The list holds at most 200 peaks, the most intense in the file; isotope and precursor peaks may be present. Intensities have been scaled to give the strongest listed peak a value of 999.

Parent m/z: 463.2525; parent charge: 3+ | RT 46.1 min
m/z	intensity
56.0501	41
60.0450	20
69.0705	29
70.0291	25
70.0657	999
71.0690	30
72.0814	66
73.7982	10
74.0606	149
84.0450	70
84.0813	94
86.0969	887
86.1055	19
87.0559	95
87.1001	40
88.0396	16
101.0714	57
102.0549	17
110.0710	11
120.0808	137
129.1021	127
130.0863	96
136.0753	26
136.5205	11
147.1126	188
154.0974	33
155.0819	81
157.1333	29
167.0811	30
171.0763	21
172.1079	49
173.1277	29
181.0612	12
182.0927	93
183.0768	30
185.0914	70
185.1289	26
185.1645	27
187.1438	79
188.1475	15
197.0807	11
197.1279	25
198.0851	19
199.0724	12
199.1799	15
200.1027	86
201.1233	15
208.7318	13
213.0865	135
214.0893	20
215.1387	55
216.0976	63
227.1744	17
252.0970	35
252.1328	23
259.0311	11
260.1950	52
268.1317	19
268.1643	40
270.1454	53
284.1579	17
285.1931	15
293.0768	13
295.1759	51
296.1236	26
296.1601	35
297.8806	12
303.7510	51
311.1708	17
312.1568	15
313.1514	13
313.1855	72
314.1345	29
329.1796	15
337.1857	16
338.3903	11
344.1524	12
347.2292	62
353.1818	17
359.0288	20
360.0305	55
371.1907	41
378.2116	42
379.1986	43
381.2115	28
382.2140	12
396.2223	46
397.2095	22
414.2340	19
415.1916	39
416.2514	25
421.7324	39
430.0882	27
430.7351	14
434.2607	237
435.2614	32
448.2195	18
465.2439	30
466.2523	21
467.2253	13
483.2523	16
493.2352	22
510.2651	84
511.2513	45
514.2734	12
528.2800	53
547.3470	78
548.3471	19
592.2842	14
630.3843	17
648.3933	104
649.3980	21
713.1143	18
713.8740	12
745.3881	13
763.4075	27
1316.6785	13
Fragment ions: y1+ (147.1126); y1++ (74.0606); y2+ (260.1950); y3+ (347.2292); y4+ (434.2607); y5+ (547.3470); y6+ (648.3933); y7+ (763.4075); y8++ (430.7351); b2+ (200.1027); b3+ (313.1855); b4+ (414.2340); b5+ (528.2800); y1-H2O+ (129.1021); y1-NH3+ (130.0863); y4-H2O+ (416.2514); y6-H2O+ (630.3843); y8-H2O++ (421.7324); b2-H2O+ (182.0927); b2-NH3+ (183.0768); b3-H2O+ (295.1759); b3-NH3+ (296.1601); b4-H2O+ (396.2223); b4-NH3+ (397.2095); b5-H2O+ (510.2651); b5-NH3+ (511.2513); a1+ (101.0714); a2+ (172.1079); a3+ (285.1931); AI-CO internal (157.1333); IS-CO internal (173.1277); PD-CO internal (185.0914); AI internal (185.1289); IT-CO internal (187.1438); IT-H2O internal (197.1279); TN-H2O internal (198.0851); IS internal (201.1233); PD internal (213.0865); IT internal (215.1387); TN internal (216.0976); PDT-H2O internal (296.1236); ITN-H2O internal (311.1708); TNP internal (313.1514); PDT internal (314.1345); ITN internal (329.1796); Imm-S (60.0450); Imm-P (70.0657); Imm-Q-NH3 (84.0450); Imm-K-NH3 (84.0813); Imm-L/I (86.0969); Imm-N (87.0559); Imm-D (88.0396); Imm-P isotope (71.0690); Imm-L/I isotope (87.1001); IT-CO internal isotope (188.1475); PD internal isotope (214.0893); y4+ isotope (435.2614); y5+ isotope (548.3471); y6+ isotope (649.3980)
Candidates:
1. QAITNPDTISSIK: 0.99
Mods: none
Monoisotopic mass: 1386.7355 Da
Precursor error: +0.2 ppm
Backbone bonds with an ion: 11 of 12
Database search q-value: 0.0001

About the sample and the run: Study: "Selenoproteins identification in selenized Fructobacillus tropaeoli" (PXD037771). The sample comes from Fructobacillus tropaeoli. The study examines how the lactic acid bacterium Fructobacillus tropaeoli CRL 2034 makes selenoproteins. Cells were grown with 0 or 5 ppm selenium, and their cell-free extracts were separated by size-exclusion chromatography with selenium detection by ICP-MS. The main selenium peak was then digested and analysed by shotgun proteomics. Recorded for this sample: strain: CRL 2034; material: cell-free extract; medium: MRSf; time: 24 h growth; extract: size-exclusion chromatography selenium peak fraction, trypsin digest. Digested with trypsin. The measurements used Q Exactive HF as the mass spectrometer and HCD for fragmentation.